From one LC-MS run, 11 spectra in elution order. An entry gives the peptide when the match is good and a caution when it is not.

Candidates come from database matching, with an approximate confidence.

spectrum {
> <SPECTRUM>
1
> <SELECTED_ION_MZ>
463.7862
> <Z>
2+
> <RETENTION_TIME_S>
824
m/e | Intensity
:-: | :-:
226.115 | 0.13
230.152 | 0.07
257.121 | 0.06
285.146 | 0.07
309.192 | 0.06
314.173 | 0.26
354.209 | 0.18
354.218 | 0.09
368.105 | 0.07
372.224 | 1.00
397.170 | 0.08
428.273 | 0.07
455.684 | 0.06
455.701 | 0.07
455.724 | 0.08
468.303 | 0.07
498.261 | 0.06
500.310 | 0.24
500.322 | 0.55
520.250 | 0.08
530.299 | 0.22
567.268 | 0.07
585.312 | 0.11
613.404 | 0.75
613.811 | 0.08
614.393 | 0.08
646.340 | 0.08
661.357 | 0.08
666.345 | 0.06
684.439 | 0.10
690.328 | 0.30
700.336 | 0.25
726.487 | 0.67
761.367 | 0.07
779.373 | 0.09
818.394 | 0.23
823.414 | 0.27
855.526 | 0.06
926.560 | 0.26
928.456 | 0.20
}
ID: AEILKPGAK (prob. 0.99)
Modified residues: none
Theoretical neutral mass: 925.5597 Da
Source protein: Succinate dehydrogenase flavoprotein subunit (CCNA_03642, A0A0H3CCQ9)
Cleavage: one end was not made by the enzyme
Peak labels:
m/z 314.173: b3
m/z 372.224: y4
m/z 428.273: y8++
m/z 500.322: y5
m/z 613.404: y6
m/z 726.487: y7
m/z 855.526: y8

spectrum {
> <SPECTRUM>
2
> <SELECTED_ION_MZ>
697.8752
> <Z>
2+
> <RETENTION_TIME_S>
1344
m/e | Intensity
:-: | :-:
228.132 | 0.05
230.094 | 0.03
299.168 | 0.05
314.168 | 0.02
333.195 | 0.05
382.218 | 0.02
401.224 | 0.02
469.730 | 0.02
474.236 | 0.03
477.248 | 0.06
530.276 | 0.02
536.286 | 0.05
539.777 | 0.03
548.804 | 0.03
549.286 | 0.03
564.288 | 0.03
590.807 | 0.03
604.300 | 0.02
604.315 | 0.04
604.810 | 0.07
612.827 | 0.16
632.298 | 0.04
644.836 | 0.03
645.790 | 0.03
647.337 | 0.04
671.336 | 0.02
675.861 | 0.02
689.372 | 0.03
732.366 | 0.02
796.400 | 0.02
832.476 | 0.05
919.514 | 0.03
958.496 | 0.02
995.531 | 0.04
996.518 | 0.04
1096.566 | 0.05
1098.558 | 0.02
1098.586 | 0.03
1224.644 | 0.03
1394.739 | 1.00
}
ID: AVQTYK[Carbamidomethyl]VAGSWK (prob. 0.75)
Peak labels:
m/z 299.168: b3
m/z 333.195: y2
m/z 477.248: y4
m/z 530.276: y5-H2O
m/z 548.804: y9++
m/z 604.315: y10-NH3++
m/z 612.827: y10++
m/z 689.372: p-NH3++
m/z 832.476: y7
m/z 958.496: b9-NH3
m/z 995.531: y8
m/z 1096.566: y9
m/z 1224.644: y10

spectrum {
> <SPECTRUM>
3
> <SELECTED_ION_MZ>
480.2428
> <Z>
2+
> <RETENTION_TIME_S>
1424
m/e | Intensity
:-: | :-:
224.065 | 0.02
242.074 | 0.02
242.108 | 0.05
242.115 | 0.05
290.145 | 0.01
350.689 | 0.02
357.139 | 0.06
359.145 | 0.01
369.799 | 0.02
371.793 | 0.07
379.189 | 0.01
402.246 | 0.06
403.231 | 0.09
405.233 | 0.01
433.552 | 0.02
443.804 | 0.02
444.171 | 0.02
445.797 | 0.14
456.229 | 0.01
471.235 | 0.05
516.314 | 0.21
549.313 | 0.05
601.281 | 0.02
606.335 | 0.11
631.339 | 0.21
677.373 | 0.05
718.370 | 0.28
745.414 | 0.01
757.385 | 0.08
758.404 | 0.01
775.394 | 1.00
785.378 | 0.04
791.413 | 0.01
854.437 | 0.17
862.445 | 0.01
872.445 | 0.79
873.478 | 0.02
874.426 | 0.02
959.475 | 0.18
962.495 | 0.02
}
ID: SPGSDLLDR (prob. 0.99)
Modified residues: none
Theoretical neutral mass: 958.4720 Da
Source protein: DUF885 domain-containing protein (CCNA_03382, A0A0H3CCY9)
Cleavage: one end was not made by the enzyme
Peak labels:
m/z 242.115: b3
m/z 290.145: y2
m/z 350.689: y6-H2O++
m/z 357.139: int PGSD
m/z 403.231: y3
m/z 444.171: b5
m/z 471.235: p-H2O++
m/z 516.314: y4
m/z 631.339: y5
m/z 718.370: y6
m/z 757.385: y7-H2O
m/z 775.394: y7
m/z 854.437: y8-H2O
m/z 872.445: y8
m/z 959.475: p

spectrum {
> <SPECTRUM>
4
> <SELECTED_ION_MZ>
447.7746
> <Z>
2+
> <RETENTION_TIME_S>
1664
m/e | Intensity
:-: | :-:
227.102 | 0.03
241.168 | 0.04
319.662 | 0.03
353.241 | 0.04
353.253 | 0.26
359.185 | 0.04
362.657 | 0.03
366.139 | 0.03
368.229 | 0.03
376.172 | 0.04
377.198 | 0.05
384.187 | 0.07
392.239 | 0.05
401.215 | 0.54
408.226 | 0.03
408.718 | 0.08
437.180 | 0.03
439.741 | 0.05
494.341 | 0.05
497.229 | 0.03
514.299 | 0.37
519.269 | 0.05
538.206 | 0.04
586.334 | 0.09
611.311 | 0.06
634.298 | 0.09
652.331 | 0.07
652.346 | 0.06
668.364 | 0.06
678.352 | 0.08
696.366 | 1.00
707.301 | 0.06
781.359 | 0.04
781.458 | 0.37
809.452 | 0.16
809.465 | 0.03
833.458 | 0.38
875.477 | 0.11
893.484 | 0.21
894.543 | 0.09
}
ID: LIT[Dehydrated]AIPER (prob. 0.80)
Peak labels:
m/z 384.187: y3-NH3
m/z 401.215: y3
m/z 514.299: y4
m/z 781.458: y7
m/z 894.543: p

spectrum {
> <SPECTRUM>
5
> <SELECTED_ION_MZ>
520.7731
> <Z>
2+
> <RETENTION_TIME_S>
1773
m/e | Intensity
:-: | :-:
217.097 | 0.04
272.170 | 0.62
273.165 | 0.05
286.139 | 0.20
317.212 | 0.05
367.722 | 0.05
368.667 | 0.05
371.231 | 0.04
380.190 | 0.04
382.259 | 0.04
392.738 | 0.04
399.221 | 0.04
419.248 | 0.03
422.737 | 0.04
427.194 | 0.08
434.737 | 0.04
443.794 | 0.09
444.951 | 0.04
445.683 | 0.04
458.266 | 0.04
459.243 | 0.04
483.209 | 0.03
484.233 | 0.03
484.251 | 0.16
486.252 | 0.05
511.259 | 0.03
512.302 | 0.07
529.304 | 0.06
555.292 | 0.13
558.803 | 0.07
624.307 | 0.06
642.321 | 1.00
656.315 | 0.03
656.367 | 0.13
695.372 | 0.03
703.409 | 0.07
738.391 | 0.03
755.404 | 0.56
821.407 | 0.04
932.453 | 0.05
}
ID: N[Deamidated]GLISAPDPR (prob. 0.95)
Modified residues: deamidation on N1
Theoretical neutral mass: 1039.5298 Da
Source protein: Glycosyltransferase (CCNA_01065, A0A0H3C5G2)
Peak labels:
m/z 272.170: y2
m/z 286.139: b3
m/z 371.231: a4
m/z 399.221: b4
m/z 484.251: y4
m/z 486.252: b5
m/z 555.292: y5
m/z 624.307: y6-H2O
m/z 642.321: y6
m/z 738.391: y7-NH3
m/z 755.404: y7

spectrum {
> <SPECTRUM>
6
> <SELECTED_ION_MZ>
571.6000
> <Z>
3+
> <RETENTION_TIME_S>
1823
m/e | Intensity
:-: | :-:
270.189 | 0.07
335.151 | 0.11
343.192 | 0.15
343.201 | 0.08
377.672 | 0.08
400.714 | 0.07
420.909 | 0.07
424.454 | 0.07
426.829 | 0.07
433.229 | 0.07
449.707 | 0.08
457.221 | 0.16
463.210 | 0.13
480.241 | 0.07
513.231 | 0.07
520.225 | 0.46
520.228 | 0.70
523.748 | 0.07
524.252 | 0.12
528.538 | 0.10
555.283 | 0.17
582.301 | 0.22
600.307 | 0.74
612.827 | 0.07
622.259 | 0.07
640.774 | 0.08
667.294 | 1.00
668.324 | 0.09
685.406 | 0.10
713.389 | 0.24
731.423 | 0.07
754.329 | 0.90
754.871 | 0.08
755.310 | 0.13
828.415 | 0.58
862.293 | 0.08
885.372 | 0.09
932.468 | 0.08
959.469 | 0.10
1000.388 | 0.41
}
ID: LRNN[Deamidated]TLDMSFGQC[Carbamidomethyl]R (prob. 0.50); else LRN[Deamidated]NTLDMSFGQC[Carbamidomethyl]R (prob. 0.45)
Too few site-determining ions to place the modification firmly.
Source protein: UrcA family protein (CCNA_03906, A0A0H3IFN4)
Peak labels for the leading candidate:
m/z 270.189: b2
m/z 335.151: y2
m/z 377.672: y6++
m/z 463.210: y3
m/z 480.241: b8++
m/z 520.228: y4
m/z 523.748: b9++
m/z 582.301: b5-H2O
m/z 600.307: b5
m/z 667.294: y5
m/z 713.389: b6
m/z 754.329: y6
m/z 828.415: b7
m/z 885.372: y7
m/z 959.469: b8
m/z 1000.388: y8

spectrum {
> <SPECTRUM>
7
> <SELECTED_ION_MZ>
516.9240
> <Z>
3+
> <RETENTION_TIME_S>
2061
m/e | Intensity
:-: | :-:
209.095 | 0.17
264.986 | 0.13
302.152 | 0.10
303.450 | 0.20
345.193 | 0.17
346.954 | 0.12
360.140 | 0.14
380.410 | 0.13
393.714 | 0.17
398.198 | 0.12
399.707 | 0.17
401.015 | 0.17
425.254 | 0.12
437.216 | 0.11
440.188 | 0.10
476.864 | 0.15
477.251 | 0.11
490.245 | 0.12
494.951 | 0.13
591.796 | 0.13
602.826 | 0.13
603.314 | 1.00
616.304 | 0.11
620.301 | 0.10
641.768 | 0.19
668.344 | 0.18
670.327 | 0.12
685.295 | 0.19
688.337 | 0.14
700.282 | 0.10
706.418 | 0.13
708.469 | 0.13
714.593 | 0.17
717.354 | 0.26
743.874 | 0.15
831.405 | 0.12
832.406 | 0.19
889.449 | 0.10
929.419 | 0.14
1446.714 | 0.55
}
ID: TAGDKPFPMPMEVK as its M+1 isotope (prob. 0.80)
Peak labels:
m/z 360.140: int MPM
m/z 603.314: y5
m/z 688.337: y12++
m/z 717.354: b7
m/z 831.405: y7
m/z 832.406: y7 13C
m/z 1446.714: y13

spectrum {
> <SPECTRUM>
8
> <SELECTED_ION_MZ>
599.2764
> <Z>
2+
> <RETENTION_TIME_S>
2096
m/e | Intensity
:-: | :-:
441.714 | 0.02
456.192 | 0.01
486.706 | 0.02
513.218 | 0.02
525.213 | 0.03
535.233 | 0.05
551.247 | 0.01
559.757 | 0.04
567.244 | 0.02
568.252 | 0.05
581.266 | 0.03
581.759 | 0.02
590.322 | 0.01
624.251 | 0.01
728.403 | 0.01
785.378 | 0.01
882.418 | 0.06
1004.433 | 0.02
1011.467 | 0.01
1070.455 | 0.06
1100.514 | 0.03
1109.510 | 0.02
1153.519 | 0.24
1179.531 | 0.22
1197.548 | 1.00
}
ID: WEGTIDLTPK, carrying a calcium ion in place of two protons (+37.947 Da) at an undetermined site (prob. 0.40)
Peak labels:
m/z 441.714: y8++
m/z 456.192: b4-H2O
m/z 882.418: y8
m/z 1011.467: y9
m/z 1197.548: p

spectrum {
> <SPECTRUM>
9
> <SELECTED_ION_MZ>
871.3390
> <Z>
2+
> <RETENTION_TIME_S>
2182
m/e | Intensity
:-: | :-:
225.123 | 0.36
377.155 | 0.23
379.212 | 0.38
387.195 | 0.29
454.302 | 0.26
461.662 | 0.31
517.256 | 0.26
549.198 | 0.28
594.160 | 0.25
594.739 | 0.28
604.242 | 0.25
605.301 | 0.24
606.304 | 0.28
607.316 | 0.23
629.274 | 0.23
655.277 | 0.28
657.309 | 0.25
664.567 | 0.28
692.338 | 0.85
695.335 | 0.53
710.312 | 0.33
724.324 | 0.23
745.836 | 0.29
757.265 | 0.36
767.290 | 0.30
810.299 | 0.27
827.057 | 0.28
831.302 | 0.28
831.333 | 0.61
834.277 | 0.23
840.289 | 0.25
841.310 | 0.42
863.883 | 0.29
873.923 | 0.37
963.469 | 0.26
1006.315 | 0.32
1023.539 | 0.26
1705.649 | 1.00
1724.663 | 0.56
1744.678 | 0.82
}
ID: NDFDGFNTDSPEFGR plus an aluminium ion in place of three protons (+23.958 Da), site not determined (prob. 0.40)
Peak labels:
m/z 379.212: y3
m/z 549.198: b5
m/z 605.301: y5
m/z 692.338: y6
m/z 810.299: b7
m/z 831.333: y7

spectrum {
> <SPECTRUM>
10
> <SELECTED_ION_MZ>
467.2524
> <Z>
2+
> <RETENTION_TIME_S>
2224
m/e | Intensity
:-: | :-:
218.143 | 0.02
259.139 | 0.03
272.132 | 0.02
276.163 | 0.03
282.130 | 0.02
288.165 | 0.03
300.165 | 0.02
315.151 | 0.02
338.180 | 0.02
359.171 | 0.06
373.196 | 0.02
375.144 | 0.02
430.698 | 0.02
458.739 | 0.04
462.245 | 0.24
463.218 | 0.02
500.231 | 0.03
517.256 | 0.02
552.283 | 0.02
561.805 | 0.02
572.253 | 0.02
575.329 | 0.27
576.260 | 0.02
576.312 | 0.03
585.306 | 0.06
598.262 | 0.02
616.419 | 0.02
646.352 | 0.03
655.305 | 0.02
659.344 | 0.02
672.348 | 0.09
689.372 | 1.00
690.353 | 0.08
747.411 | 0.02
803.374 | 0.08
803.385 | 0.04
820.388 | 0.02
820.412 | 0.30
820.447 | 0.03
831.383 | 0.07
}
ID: LMNLWTR (prob. 0.99)
Modified residues: none
Theoretical neutral mass: 932.4902 Da
Source protein: Ferrous iron transport protein B (CCNA_00749, A0A0H3C5G5)
Cleavage: one end was not made by the enzyme
Peak labels:
m/z 259.139: y2-NH3
m/z 276.163: y2
m/z 288.165: y4++
m/z 359.171: b3
m/z 458.739: p-NH3++
m/z 462.245: y3
m/z 575.329: y4
m/z 672.348: y5-NH3
m/z 689.372: y5
m/z 803.385: y6-NH3
m/z 820.412: y6

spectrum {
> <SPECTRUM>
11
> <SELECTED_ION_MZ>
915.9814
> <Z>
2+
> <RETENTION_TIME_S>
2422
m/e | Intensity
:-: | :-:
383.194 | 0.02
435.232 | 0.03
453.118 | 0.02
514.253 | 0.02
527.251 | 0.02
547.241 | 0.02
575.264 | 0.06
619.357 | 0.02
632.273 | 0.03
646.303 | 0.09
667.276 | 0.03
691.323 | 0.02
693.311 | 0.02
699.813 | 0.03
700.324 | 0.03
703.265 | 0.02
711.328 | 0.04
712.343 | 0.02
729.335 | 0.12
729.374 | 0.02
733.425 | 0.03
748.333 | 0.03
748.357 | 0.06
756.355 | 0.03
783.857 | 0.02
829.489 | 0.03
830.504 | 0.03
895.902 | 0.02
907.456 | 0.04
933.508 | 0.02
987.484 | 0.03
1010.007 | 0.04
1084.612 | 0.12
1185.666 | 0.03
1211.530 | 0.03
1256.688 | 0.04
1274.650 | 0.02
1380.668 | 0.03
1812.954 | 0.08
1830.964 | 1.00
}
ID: PSSTTTATPASPLPFTVR (prob. 0.90)
Modified residues: none
Theoretical neutral mass: 1829.9523 Da
Source protein: Uncharacterized protein (CCNA_03308, A0A0H3CC07)
Peak labels:
m/z 575.264: b6
m/z 619.357: y5
m/z 646.303: b7
m/z 729.335: b8-H2O
m/z 829.489: y7
m/z 907.456: p-NH3++
m/z 1084.612: y10
m/z 1185.666: y11
m/z 1256.688: y12
m/z 1830.964: p

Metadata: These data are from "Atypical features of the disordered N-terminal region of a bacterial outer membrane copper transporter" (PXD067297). Sample species: Caulobacter vibrioides NA1000. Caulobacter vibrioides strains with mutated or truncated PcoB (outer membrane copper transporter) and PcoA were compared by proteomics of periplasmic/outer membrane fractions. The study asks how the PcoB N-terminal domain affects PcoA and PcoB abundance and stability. Experimental condition: strain: NA1000; medium: PYE. The proteins had been digested by trypsin. Acquisition was done on timsTOF Pro.